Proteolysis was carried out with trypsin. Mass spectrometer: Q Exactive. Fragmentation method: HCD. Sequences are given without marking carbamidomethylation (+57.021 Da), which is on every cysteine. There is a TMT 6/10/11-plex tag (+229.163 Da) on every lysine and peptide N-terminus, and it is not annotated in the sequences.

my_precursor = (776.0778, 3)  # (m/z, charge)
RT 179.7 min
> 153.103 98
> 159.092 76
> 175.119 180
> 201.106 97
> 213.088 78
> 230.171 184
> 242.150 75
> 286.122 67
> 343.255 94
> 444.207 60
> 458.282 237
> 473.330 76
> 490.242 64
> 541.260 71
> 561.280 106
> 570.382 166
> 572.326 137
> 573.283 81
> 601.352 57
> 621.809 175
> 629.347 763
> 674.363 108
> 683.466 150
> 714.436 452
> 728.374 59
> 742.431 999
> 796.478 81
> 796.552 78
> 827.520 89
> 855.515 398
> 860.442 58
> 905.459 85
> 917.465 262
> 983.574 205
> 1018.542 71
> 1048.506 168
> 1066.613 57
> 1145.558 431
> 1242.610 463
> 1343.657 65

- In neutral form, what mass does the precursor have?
  2325.212 Da, calculated as (m/z − 1.00728) × 3.

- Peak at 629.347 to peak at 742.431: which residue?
  Gap 113.084: leucine or isoleucine (L/I), residue mass 113.084.

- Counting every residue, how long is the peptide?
  Its length is 18 residues.

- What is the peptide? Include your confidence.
  LDNGLLQTPPMGWLAWER - 99%

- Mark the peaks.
  imm W at 159.092, y(1) at 175.119, cleaved tag at 230.171, internal LQ at 242.150, internal PMG at 286.122, b(1) at 343.255, b(2) at 458.282, y(3) at 490.242, y(4) at 561.280, b(3) at 572.326, y(9)++ at 573.283, a(4) at 601.352, y(10)++ at 621.809, b(4) at 629.347, y(5) at 674.363, a(5) at 714.436, b(5) at 742.431, a(6) at 827.520, b(6) at 855.515, y(6) at 860.442, y(7) at 917.465, b(7) at 983.574, y(8) at 1048.506, b(8)-H2O at 1066.613, y(9) at 1145.558, y(10) at 1242.610, y(11) at 1343.657

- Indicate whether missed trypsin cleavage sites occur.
  Zero.

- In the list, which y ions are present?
  y1, y3, y4, y5, y6, y7, y8, y9, y10 and y11.

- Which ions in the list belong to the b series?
  b1, b2, b3, b4, b5, b6 and b7.

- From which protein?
  Alpha-N-acetylgalactosaminidase (NAGA, P17050), residues 18 to 35.